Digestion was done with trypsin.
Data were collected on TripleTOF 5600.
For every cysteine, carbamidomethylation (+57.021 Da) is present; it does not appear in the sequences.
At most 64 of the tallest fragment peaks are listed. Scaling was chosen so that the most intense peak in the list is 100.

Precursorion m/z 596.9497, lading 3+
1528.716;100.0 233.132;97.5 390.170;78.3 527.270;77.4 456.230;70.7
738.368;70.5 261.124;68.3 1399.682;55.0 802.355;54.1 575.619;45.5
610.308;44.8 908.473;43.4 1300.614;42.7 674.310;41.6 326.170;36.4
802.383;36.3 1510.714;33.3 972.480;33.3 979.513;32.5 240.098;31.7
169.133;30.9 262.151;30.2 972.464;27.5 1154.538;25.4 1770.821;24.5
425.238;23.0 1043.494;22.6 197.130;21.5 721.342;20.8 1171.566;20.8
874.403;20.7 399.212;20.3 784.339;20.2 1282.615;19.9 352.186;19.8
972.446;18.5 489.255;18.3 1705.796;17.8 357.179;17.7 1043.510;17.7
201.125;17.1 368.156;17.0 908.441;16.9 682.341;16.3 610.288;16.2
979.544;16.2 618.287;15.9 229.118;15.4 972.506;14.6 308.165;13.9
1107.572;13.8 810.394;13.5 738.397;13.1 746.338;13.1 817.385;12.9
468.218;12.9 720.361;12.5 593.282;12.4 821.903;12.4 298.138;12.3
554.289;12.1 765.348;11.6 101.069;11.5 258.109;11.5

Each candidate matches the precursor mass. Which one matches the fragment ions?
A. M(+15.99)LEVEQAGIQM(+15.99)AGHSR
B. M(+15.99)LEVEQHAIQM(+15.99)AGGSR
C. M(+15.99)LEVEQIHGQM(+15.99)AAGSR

A = M(+15.99)LEVEQAGIQM(+15.99)AGHSR. Per candidate, the matched b and y ions number 18 for A, 10 for B and 10 for C.

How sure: 99%
Annotation:
262.151: y2
399.212: y3
456.230: y4
527.270: y5
674.310: y6
802.355: y7
972.464: y9
1043.510: y10
1171.566: y11
1300.614: y12
1399.682: y13
1528.716: y14
261.124: b2
390.170: b3
618.287: b5
746.338: b6
817.385: b7
874.403: b8
610.308: y6-CH4SO
738.368: y7-CH4SO
784.339: y7-H2O
908.473: y9-CH4SO
979.513: y10-CH4SO
1107.572: y11-CH4SO
1154.538: y11-NH3
1282.615: y12-H2O
1510.714: y14-H2O
197.130: b2-CH4SO
326.170: b3-CH4SO
425.238: b4-CH4SO
682.341: b6-CH4SO
233.132: a2
575.619: precursor-CH4SO 3+
201.125: internal-EV-CO
229.118: internal-EV
240.098: internal-EQ-H2O
258.109: internal-EQ
357.179: internal-VEQ